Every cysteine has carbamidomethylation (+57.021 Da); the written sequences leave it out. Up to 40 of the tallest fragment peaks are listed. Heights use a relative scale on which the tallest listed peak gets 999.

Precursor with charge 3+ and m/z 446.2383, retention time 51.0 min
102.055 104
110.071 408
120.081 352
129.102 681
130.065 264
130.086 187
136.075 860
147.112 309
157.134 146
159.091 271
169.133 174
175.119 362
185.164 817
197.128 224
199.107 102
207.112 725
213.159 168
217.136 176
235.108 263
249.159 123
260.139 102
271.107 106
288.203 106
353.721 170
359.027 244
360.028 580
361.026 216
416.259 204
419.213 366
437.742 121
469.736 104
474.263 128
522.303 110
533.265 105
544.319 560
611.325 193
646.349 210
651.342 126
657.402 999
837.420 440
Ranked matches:
  LVWTPEHAQAGK - confident
Modified residues: none; Calculated mass: 1335.6935 Da; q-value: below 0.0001; Protein match: Trafficking protein particle complex subunit 14 (Trappc14, Q3UTZ3); Stretches of unproven order: L1-V2, P5-E6, A8-G11
Ions assigned: a2 (185.164), y1-H2O (129.102), y8 (837.420), imm. H (110.071), y8^2+ (419.213), y1 (147.112), imm. W (159.091), y6 (611.325), y1-NH3 (130.086), b2 (213.159), y5 (474.263), imm. E (102.055), y9^2+ (469.736)

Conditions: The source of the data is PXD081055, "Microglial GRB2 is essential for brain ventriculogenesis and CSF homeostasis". Derived from Mus musculus. Sample conditions: material: whole brain; genotype: wild type (Grb2 fl/fl control). Protease used: trypsin. Measured on Q Exactive Plus (HCD).